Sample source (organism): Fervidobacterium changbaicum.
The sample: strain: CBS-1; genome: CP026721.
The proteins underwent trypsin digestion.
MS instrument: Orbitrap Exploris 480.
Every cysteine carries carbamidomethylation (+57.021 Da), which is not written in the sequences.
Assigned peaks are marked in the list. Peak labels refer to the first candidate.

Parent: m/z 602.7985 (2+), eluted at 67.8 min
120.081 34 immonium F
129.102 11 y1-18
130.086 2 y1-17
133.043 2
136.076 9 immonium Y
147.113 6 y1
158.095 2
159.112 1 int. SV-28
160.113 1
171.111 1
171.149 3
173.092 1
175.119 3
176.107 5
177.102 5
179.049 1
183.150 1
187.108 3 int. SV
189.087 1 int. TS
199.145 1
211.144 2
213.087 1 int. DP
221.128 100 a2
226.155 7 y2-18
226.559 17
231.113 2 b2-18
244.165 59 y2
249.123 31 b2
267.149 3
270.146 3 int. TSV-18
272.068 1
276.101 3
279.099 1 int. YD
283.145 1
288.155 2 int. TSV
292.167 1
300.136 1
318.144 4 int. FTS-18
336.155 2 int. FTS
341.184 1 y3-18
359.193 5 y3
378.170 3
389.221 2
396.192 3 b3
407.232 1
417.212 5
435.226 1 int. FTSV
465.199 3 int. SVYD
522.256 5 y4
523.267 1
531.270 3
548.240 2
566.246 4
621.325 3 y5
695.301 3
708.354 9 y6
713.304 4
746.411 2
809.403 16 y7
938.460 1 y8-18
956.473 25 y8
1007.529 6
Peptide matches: {"TFFTSVYDPK": 0.99}
Elemental formula: C58H81N11O17
Calculated mass: 1203.5812 Da
Mass error: +1.0 ppm
Explained intensity: 79%
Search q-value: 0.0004
Source protein: Type II and III secretion system protein (CBS1_02350, A0ABX5QUK4)
Residues: 362-371
Precursor neutral mass: 1203.582 Da
Order not shown by the fragments: T1-F2